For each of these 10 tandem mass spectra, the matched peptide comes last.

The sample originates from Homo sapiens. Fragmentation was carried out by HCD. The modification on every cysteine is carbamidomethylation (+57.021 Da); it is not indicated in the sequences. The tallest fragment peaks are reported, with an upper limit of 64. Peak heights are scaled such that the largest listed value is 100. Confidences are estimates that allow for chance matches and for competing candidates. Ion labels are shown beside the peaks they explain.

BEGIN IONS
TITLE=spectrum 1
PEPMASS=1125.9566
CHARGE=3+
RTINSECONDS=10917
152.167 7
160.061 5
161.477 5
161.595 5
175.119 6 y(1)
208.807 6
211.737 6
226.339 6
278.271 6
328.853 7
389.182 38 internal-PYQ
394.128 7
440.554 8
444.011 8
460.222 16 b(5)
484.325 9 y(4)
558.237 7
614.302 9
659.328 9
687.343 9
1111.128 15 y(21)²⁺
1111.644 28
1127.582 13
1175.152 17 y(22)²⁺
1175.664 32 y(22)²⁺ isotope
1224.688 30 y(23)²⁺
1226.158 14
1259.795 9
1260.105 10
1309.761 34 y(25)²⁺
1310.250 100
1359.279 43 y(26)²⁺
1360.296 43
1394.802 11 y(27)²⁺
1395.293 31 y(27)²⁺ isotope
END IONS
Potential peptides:
1. AGAPYQAVGLVQGTTPVLQGLNGAVFRPEVPLR (0.90)
Explained intensity: 46%

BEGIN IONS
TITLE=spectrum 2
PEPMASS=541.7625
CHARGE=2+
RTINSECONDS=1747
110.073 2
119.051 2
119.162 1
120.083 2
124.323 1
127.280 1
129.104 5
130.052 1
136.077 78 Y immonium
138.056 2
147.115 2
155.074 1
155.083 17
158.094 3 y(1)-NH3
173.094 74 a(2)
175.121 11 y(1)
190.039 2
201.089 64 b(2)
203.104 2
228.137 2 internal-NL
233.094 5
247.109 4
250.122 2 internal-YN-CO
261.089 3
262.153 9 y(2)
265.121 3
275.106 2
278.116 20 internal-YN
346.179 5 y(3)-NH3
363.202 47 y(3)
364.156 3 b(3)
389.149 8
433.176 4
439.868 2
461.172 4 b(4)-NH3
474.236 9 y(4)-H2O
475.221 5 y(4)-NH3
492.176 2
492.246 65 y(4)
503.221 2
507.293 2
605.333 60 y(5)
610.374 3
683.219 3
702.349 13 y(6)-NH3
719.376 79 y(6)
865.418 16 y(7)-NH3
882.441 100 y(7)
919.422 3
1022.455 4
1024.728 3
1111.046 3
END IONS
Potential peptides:
1. AEYNLETSR (0.99)
Explained intensity: 87%

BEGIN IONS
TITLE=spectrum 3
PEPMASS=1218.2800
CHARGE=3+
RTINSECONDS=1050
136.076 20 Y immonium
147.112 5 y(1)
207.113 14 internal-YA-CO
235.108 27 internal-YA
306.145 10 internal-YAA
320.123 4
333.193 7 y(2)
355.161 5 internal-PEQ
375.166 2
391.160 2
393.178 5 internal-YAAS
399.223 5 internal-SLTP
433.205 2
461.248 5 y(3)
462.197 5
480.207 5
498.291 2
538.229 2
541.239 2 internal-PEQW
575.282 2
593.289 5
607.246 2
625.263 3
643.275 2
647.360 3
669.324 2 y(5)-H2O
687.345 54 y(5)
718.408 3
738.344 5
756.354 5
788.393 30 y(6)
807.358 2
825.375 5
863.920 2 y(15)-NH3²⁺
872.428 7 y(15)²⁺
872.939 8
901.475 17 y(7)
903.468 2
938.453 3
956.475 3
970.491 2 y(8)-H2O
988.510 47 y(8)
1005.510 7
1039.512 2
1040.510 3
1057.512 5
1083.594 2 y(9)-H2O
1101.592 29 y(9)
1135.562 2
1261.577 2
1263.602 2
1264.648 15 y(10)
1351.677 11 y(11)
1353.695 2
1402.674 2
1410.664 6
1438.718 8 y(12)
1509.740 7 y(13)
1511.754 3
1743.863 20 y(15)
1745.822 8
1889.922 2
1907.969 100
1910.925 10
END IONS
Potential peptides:
1. [Acetyl]-PVKAGVETTTPSKQSNNKYAASSYLSLTPEQWK (0.90)
Explained intensity: 61%

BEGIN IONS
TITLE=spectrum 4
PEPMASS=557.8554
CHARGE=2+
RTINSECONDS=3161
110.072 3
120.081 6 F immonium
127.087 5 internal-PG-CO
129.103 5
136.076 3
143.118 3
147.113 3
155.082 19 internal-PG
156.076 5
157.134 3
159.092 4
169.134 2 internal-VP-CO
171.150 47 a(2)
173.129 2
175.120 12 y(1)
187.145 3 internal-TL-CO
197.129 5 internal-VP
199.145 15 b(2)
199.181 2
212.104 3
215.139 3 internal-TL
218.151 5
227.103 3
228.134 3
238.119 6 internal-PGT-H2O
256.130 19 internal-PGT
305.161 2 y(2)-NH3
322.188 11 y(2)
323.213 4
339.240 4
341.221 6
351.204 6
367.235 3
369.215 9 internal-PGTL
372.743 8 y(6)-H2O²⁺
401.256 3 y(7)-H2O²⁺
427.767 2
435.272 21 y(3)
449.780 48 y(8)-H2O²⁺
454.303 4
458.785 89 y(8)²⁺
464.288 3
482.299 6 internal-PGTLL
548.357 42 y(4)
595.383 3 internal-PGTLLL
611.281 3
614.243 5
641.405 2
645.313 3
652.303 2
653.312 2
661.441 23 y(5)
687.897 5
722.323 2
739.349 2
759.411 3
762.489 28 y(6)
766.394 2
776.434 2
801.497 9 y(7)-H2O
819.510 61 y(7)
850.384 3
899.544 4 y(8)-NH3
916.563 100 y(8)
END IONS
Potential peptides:
1. VVPGTLLLFR (0.99)
Explained intensity: 84%

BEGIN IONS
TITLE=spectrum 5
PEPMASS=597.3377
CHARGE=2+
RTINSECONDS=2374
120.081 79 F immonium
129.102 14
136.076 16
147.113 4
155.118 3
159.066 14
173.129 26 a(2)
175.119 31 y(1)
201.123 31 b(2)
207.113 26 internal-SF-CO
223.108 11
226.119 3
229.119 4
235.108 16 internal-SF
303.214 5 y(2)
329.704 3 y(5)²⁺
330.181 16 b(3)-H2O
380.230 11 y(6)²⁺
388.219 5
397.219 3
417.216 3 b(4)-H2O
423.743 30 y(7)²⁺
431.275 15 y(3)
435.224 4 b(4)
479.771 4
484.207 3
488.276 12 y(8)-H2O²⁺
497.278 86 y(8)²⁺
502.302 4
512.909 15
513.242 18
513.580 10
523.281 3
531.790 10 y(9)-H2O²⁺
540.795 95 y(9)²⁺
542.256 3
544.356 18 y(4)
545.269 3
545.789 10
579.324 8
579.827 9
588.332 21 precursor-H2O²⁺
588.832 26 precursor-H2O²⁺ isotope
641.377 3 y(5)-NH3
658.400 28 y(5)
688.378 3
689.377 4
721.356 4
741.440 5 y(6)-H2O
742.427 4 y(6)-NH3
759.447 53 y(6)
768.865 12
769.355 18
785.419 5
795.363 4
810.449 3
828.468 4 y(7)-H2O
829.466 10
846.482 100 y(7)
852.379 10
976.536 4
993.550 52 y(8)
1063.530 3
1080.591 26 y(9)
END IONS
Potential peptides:
1. LSFSTNLQKR (0.99)
Explained intensity: 77%

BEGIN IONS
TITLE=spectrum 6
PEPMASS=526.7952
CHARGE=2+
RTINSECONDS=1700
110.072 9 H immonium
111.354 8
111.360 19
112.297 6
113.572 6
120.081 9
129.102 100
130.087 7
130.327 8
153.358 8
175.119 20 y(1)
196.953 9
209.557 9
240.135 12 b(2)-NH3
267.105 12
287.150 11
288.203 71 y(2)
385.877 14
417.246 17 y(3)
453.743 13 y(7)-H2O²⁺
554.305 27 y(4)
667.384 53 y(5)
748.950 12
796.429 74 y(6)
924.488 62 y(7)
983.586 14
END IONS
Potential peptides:
1. KQEIHELR (0.99)
Explained intensity: 59%

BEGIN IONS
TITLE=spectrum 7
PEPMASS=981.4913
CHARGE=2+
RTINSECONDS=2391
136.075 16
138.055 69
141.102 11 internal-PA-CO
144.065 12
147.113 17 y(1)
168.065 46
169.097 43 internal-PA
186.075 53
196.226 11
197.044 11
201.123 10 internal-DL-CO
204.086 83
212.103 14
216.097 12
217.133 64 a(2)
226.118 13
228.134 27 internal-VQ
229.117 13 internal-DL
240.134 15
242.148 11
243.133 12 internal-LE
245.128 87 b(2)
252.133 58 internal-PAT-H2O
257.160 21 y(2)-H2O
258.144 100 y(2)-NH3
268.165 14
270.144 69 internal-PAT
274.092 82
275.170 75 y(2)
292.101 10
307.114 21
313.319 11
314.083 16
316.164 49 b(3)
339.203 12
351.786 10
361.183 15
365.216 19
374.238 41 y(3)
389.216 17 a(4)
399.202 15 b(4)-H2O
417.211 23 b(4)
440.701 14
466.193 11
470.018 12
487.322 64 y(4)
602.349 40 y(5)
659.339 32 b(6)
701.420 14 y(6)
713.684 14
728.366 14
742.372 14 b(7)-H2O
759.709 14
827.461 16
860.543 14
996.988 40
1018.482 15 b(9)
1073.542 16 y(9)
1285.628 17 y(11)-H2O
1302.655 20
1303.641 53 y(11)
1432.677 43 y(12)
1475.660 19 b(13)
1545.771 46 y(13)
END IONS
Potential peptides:
1. FPATLETQ[Deamidated]EQDVDLVQK (0.98)
Explained intensity: 60%

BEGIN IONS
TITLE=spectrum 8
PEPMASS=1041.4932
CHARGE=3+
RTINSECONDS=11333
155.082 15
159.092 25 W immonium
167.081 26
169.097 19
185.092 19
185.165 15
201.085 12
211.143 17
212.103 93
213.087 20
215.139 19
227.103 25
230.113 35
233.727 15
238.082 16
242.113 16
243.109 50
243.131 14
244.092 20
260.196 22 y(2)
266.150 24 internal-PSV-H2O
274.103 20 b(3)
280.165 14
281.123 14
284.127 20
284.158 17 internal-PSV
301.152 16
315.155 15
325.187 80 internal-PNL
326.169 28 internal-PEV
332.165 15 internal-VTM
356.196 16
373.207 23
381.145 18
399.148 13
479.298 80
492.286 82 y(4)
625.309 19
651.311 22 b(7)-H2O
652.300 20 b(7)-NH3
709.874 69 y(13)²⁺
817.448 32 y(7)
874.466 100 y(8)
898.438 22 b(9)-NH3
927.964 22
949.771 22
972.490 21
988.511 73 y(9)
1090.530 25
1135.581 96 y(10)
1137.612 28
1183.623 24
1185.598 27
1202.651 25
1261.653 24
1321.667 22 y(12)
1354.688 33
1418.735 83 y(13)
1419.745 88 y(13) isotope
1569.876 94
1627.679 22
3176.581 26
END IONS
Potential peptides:
1. EGSAPNLFVWNDMNEPSVFNGPEVTMLK (0.90)
Explained intensity: 46%

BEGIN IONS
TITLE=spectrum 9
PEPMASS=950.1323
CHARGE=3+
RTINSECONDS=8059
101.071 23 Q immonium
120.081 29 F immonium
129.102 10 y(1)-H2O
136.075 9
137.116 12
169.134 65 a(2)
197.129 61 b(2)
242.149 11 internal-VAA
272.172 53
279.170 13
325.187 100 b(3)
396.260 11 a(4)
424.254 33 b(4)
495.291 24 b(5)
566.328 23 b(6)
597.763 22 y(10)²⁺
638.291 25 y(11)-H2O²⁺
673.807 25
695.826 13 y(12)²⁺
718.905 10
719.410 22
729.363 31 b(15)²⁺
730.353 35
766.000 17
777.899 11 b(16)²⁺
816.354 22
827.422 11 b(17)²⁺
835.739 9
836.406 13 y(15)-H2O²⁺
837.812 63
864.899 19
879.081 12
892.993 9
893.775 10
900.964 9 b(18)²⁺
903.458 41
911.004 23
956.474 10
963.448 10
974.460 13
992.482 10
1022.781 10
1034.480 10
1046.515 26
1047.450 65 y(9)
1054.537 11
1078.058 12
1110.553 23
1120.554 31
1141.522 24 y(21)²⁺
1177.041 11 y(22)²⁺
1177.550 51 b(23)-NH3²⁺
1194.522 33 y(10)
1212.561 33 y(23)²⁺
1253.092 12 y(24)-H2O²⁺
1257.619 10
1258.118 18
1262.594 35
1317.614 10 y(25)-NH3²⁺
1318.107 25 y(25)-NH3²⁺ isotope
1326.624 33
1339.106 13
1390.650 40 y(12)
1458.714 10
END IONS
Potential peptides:
1. PVQVAAPSDHGVGIEPVFPENTENSEK at M+1 (0.90)
Explained intensity: 55%

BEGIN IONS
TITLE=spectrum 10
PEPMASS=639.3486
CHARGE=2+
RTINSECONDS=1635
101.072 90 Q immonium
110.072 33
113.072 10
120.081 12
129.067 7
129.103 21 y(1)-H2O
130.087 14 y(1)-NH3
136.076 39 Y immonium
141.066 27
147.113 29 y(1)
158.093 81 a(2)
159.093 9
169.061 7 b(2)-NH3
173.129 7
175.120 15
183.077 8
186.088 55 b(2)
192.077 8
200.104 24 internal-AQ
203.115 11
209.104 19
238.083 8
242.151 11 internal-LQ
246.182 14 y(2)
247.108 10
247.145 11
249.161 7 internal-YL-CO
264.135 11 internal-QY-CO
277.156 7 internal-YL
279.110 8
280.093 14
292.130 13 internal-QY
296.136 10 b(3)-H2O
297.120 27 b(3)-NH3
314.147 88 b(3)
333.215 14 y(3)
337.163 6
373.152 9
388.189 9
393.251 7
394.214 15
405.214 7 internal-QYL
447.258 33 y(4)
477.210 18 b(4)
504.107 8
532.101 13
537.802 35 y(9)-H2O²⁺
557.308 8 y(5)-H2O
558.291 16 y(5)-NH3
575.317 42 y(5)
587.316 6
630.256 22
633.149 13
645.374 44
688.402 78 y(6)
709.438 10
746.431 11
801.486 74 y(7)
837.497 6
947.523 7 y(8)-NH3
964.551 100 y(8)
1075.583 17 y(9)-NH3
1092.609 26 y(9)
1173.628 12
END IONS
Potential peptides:
1. NAQYLLQNSVK (0.99)
Explained intensity: 71%